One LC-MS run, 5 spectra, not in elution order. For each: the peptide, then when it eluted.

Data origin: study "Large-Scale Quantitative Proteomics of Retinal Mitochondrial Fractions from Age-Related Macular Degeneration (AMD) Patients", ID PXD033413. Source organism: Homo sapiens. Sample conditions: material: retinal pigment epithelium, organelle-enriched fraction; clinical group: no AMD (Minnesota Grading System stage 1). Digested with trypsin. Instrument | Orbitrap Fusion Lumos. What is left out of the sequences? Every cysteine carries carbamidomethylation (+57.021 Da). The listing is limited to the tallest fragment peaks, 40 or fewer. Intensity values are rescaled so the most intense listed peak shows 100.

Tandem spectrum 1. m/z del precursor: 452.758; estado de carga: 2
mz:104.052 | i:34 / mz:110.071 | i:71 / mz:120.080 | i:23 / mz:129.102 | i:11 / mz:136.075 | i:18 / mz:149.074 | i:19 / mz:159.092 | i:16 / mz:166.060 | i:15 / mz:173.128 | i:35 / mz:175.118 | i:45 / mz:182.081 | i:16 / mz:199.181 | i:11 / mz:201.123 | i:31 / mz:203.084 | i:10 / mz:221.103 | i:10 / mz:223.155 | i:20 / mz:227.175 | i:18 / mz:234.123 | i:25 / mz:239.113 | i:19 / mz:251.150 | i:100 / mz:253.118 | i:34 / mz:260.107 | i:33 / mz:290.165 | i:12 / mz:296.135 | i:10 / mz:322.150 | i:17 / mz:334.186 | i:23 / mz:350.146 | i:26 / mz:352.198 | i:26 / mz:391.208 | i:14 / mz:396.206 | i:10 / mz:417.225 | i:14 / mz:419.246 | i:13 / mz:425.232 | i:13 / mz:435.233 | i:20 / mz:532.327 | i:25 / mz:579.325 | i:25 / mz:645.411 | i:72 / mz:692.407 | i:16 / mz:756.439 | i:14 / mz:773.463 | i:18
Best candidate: MQILMIR
How sure: 99%
Interpreted peaks:
175.118: y1
419.246: y3
532.327: y4
645.411: y5
773.463: y6
260.107: b2
756.439: y6-NH3
104.052: M immonium
RT: 79.6 min

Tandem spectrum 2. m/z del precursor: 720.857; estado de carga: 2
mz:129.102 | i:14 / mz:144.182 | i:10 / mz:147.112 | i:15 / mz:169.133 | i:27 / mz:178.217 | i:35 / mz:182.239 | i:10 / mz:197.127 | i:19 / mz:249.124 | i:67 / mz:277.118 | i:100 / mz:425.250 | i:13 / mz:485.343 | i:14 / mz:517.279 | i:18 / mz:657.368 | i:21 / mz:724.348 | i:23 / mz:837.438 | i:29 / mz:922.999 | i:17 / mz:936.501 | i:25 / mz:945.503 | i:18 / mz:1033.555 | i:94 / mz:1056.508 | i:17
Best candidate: FEMPVLDSFVEK
How sure: 99%
Interpreted peaks:
147.112: y1
724.348: y6
837.438: y7
936.501: y8
1033.555: y9
517.279: y9^2
277.118: b2
129.102: y1-H2O
249.124: a2
169.133: int. PV-CO
197.127: int. PV
RT: 131.5 min

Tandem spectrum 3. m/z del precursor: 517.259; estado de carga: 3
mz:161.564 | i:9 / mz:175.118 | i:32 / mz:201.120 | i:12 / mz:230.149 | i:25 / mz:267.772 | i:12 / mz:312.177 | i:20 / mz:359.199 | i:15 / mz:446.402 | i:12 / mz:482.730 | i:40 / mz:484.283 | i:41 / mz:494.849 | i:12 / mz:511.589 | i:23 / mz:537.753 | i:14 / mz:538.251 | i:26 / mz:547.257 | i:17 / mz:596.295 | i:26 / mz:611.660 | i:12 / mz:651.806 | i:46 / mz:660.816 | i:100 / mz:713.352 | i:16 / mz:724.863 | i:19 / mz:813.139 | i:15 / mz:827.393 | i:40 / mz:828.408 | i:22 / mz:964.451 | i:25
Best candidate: TKEVQHNCQLHR
How sure: 99%
Interpreted peaks:
175.118: y1
312.177: y2
713.352: y5
827.393: y6
964.451: y7
482.730: y7^2
596.295: y9^2
660.816: y10^2
724.863: y11^2
230.149: b2
538.251: y8-NH3^2
651.806: y10-H2O^2
511.589: p-NH3^3
RT: 19.0 min

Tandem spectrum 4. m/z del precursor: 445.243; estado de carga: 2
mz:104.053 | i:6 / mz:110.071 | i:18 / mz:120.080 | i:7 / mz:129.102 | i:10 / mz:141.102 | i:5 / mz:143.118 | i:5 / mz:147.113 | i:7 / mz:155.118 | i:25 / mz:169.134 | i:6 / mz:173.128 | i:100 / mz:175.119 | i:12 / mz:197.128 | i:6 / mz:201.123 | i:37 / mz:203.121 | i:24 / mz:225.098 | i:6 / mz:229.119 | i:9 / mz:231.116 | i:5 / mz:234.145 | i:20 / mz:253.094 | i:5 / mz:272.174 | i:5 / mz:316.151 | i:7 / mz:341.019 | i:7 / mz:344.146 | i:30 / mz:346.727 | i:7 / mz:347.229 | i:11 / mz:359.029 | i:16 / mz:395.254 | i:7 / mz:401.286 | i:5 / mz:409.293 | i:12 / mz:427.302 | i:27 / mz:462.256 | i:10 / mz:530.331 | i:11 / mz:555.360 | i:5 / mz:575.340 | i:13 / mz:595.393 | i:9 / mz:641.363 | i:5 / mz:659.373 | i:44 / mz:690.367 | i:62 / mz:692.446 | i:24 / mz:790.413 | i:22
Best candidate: VMEELLR
How sure: 99%
Interpreted peaks:
175.119: y1
401.286: y3
530.331: y4
659.373: y5
790.413: y6
231.116: b2
641.363: y5-H2O
203.121: a2
104.053: M immonium
Probable co-eluting peptide: SLDLDISK, 2+, precursor 445.74. Ions: y1 147.113, b2 201.123, y2 234.145, b3 316.151, y3 347.229, y4 462.256, y5 575.340, y6 690.367
RT: 53.7 min

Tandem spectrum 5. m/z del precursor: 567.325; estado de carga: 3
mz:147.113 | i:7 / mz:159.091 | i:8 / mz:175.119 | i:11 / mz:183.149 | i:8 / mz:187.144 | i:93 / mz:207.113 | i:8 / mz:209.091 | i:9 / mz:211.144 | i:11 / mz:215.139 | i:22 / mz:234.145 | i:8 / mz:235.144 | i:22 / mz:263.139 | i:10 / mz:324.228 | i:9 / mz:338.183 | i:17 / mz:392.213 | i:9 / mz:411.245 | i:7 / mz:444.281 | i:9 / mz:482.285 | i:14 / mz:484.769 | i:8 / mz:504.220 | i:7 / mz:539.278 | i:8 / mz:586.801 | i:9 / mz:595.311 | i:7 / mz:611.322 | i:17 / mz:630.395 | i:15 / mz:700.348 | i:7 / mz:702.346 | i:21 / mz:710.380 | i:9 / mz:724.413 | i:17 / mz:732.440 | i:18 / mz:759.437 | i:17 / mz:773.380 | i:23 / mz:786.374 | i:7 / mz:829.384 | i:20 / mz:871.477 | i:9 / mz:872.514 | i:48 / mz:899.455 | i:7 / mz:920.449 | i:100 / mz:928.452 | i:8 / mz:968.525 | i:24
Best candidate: SLHPLLAPFLEAHVR
How sure: 99%
Interpreted peaks:
175.119: y1
411.245: y3
482.285: y4
611.322: y5
724.413: y6
871.477: y7
968.525: y8
484.769: y8^2
338.183: b3
732.440: b7
324.228: int. PLL
Probable co-eluting peptide: TIFAYFTGSK, 2+, precursor 567.79. Ions: y1 147.113, b2 215.139, y2 234.145, y4 392.213, y5 539.278, y6 702.346, y7 773.380, y8 920.449
RT: 92.5 min